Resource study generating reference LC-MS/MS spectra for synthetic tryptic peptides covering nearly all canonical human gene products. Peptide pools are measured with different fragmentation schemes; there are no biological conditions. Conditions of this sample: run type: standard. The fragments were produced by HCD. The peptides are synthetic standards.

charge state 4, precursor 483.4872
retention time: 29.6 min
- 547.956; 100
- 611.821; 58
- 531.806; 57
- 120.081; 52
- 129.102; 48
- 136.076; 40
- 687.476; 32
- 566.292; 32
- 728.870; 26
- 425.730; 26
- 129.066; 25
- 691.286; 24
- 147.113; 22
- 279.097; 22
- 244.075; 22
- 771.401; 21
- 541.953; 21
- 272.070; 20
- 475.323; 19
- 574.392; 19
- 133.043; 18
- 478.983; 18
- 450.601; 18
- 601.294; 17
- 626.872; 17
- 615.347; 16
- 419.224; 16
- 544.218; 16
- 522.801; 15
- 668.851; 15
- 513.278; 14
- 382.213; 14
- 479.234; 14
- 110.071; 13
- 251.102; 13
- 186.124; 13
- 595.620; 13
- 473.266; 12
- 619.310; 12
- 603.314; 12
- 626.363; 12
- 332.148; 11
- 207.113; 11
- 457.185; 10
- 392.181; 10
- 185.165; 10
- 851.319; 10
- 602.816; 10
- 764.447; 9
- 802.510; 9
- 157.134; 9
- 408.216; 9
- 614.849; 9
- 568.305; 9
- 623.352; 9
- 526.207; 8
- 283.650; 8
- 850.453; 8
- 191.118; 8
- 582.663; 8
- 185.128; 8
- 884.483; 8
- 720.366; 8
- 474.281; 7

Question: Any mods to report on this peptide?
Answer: Yes, the peptide is modified: carbamidomethylation on C2 and carbamidomethylation on C7.

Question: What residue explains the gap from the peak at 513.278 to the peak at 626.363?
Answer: The residue mass of leucine or isoleucine (L/I) is 113.084, which matches the gap of 113.085.

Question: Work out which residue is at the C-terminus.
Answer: K = lysine.

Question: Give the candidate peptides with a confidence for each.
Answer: EC[Carbamidomethyl]GKSFC[Carbamidomethyl]VLSHLTQHK
Match probability: 99%

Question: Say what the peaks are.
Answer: 147.113 y1, 513.278 y4, 626.363 y5, 382.213 y6^2+, 850.453 y7, 425.730 y7^2+, 531.806 y9^2+, 611.821 y10^2+, 408.216 y10^3+, 728.870 y12^2+, 547.956 y14^3+, 601.294 y15^3+, 129.102 y1-H2O, 473.266 y8-H2O^2+, 522.801 y9-H2O^2+, 602.816 y10-H2O^2+, 603.314 y10-NH3^2+, 272.070 b2-H2O, 457.185 b4-H2O, 544.218 b5-H2O, 691.286 b6-H2O, 851.319 b7-H2O, 478.983 precursor-H2O^4+, 479.234 precursor-NH3^4+, 186.124 internal-GK, 110.071 imm H, 120.081 imm F, 133.043 imm C(cam)

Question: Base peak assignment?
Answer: m/z 547.956 represents y14^3+, namely the last 14 residues (GKSFCVLSHLTQHK), charge 3+.